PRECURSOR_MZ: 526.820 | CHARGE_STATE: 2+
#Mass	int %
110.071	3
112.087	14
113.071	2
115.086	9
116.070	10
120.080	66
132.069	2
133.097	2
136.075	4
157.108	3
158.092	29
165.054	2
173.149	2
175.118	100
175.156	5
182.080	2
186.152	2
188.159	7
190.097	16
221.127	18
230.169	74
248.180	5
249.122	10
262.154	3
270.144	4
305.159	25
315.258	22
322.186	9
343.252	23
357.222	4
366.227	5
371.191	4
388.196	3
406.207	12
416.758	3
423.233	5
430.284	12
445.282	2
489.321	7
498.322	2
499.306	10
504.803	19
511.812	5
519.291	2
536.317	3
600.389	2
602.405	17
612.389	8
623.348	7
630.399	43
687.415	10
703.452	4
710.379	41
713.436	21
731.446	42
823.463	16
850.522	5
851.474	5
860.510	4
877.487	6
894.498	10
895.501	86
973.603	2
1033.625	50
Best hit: [+229.1629]-ISSITFR - near certain, 99%
Modifications: a TMT 6/10/11-plex tag on the N-terminus | Chemical formula: C45[13C]4H82N11[15N]O13 | Matched intensity: 66% | Cleavages seen: 6 of 6 | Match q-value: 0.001 | From protein: MAM and LDL-receptor class A domain-containing protein (NEMVEDRAFT_v1g239043, A7RL31) | Position in protein: 1375-1381 | Species: Nematostella vectensis | Observed mass: 1051.625 Da | Residues the ladder does not order: none
Assignments: y1+ at 175.118; y2+ at 322.186; y3+ at 423.233; y4+ at 536.317; y5+ at 623.348; y6+ at 710.379; b1+ at 343.252; b2+ at 430.284; b4+ at 630.399; b5+ at 731.446; y1-H2O+ at 157.108; y1-NH3+ at 158.092; y2-NH3+ at 305.159; y3-NH3+ at 406.207; y4-NH3+ at 519.291; b3-H2O+ at 499.306; b4-H2O+ at 612.389; b5-H2O+ at 713.436; b6-H2O+ at 860.510; a1+ at 315.258; a3+ at 489.321; a4+ at 602.405; a5+ at 703.452; int. TF-CO at 221.127; int. TF at 249.122; imm(R-NH3) at 112.087; imm(F) at 120.080; intact tag at 230.169

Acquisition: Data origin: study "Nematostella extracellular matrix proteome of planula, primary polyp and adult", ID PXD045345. The sample originates from Nematostella vectensis. Conditions of this sample: material: decellularized mesoglea (extracellular matrix). Proteins were cut into peptides with trypsin. What were the spectra measured on? Q Exactive.